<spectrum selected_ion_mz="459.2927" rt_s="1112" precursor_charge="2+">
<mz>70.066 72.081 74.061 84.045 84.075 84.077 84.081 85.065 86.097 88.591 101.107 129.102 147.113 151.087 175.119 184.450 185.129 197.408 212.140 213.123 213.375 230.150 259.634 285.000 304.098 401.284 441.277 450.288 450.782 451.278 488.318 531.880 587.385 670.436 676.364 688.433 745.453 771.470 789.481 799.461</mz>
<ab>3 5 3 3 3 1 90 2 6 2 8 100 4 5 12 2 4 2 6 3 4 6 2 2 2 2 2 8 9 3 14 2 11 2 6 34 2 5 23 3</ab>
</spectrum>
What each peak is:
175.119,y1 +R
401.284,y3 +II
488.318,y4 +S
587.385,y5 +V
688.433,y6 +T
789.481,y7 +T
230.150,b2 +KT
771.470,y7-H2O
212.140,b2-H2O
213.123,b2-NH3
101.107,a1
450.288,precursor-H2O^2
450.782,precursor-NH3^2
72.081,Imm-V
74.061,Imm-T
84.081,Imm-K-NH3
86.097,Imm-L/I
Top hit: KTTVSIIR
Certainty: high, 99%
Lower-ranked matches: none in contention
Modified residues: none
Elemental formula: C40H76N12O12
Precursor mass error: +0.3 ppm
Neutral mass: 916.571 Da
Residues the ladder does not order: none

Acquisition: Sample species: Maribacter sp. MAR_2009_72. Conditions of this sample: strain: MAR_2009_72 (DSM 29384); material: cells; medium: HaHa_100V with 0.3 g/L casamino acids; treatment: galactose; dose: 2 g/L; time: harvest at OD600 0.25. The proteins had been digested by trypsin. Peptides were fragmented with HCD and the spectra were recorded on Q Exactive HF.